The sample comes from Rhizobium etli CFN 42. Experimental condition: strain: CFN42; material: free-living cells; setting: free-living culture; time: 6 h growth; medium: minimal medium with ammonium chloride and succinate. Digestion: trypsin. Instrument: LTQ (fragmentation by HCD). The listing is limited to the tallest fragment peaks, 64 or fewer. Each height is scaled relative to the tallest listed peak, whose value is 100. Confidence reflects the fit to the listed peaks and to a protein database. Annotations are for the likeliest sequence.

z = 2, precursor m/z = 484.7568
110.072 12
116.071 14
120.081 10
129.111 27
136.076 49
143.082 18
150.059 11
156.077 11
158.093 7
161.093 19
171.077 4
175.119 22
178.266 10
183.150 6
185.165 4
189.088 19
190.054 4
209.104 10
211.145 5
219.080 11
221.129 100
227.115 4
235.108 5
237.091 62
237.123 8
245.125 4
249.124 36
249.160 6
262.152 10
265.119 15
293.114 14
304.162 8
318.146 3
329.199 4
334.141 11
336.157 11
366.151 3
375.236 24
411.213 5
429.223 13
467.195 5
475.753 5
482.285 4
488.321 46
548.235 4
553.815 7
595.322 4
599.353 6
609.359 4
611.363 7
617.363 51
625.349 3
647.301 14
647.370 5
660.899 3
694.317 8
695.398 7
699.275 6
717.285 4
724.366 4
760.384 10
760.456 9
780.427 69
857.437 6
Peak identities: 175.119 [y1 +R]; 262.152 [y2 +S]; 375.236 [y3 +L]; 488.321 [y4 +I]; 617.363 [y5 +Q[Deamidated]]; 780.427 [y6 +Y]; 189.088 [b2 +ST]; 158.093 [y1-NH3]; 245.125 [y2-NH3]; 599.353 [y5-H2O]; 171.077 [b2-H2O]; 334.141 [b3-H2O]; 161.093 [a2]; 475.753 [p-H2O²⁺]; 136.076 [Imm-Y]
Candidates:
1. STYQ[Deamidated]ILSR (0.99)
Mass error: +1.6 ppm
Bond coverage: 6 of 7
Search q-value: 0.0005
From protein: Probable sugar-binding periplasmic protein (RHE_CH02898, Q2K670)
Location: 370-377